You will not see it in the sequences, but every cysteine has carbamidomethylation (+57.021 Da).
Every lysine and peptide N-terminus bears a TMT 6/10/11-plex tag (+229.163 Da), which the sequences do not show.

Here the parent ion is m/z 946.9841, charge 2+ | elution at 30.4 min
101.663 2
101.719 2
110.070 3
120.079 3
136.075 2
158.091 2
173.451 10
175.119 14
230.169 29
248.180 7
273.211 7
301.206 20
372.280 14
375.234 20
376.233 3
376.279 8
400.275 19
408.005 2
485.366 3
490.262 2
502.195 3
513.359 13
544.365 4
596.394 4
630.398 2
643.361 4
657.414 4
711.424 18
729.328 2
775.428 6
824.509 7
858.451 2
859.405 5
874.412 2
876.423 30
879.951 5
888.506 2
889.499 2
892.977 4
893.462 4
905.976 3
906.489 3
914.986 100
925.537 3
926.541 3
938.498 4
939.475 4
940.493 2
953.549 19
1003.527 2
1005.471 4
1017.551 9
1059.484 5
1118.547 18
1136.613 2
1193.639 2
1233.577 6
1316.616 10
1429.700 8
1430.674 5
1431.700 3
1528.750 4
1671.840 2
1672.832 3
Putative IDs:
- AVLM[+15.9949]DLEPGTMDSLR [about even, 60%]
- AVLM[+15.9949]DLEPGTMDSIR [less likely, 35%]
Marked peaks, taking the likeliest candidate:
175.119,y1
375.234,y3
490.262,y4
876.423,y8
1005.471,y9
1118.547,y10
1233.577,y11
301.206,b1
400.275,b2
513.359,b3
775.428,b5
888.506,b6
1017.551,b7
158.091,y1-NH3
859.405,y8-NH3
1316.616,y12-CH4SO
1429.700,y13-CH4SO
596.394,b4-CH4SO
711.424,b5-CH4SO
824.509,b6-CH4SO
953.549,b7-CH4SO
273.211,a1
372.280,a2
485.366,a3
914.986,precursor-CH4SO(2+)
502.195,internal PGTMD
230.169,whole tag

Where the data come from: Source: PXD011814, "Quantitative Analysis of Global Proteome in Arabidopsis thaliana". This one is from Arabidopsis thaliana. Recorded for this sample: material: seedling. Cleaved with trypsin. Spectra from Q Exactive, fragmentation method HCD.